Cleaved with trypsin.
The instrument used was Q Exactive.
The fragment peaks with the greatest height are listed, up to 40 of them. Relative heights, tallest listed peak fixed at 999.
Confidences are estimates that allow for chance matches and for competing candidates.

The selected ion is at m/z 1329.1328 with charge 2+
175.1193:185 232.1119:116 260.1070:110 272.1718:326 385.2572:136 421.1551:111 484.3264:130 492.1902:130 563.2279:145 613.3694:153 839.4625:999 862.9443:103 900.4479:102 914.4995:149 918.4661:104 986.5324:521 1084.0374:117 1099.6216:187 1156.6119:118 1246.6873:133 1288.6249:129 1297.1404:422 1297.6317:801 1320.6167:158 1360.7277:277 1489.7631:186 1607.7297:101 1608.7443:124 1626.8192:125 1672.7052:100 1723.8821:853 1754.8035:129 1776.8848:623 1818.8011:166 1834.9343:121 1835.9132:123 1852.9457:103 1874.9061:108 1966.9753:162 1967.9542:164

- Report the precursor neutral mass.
  Computed: 2656.251 Da. Method: (m/z − 1.00728) × 2.

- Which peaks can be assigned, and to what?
  175.1193 [y1 +R] | 272.1718 [y2 +P] | 385.2572 [y3 +L] | 484.3264 [y4 +V] | 613.3694 [y5 +E] | 839.4625 [y7 +PE] | 986.5324 [y8 +F] | 1099.6216 [y9 +I] | 1246.6873 [y10 +F] | 1360.7277 [y11 +N] | 1489.7631 [y12 +E] | 1626.8192 [y13 +H] | 1723.8821 [y14 +P] | 1966.9753 [y16 +DQ] | 421.1551 [b3 +SWM(ox)] | 492.1902 [b4 +A] | 563.2279 [b5 +A] | 1818.8011 [b15] | 1834.9343 [y15-NH3] | 1607.7297 [b14-CH4SO] | 1754.8035 [b15-CH4SO] | 1320.6167 [p-NH3²⁺] | 1608.7443 [b14-CH4SO 13C]

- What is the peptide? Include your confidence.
  #1 SWM(ox)AAQDQPHENFIFPEEVLPR (0.98)